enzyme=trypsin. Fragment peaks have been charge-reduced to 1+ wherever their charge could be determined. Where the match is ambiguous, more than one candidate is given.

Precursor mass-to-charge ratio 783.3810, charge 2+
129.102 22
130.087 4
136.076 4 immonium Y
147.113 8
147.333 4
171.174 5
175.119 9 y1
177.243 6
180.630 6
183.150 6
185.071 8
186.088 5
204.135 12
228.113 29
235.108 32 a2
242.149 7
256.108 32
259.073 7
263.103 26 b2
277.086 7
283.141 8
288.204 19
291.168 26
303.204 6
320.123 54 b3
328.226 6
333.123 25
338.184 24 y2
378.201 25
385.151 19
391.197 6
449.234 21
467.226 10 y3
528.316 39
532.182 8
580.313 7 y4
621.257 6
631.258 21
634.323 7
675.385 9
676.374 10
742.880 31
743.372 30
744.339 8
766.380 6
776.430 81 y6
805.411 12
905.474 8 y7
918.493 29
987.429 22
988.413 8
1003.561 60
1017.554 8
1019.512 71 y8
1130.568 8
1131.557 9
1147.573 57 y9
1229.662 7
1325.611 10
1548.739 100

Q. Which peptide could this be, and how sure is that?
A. DFGVQNEPVLEYR - firm

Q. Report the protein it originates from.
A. Multifunctional fusion protein (LOC118262586, A0A9R0EFD5, Spodoptera frugiperda), residues 30 to 42 (not unique: other genes encoding it, 1).

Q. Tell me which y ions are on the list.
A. y1, y2, y3, y4, y6, y7, y8 and y9.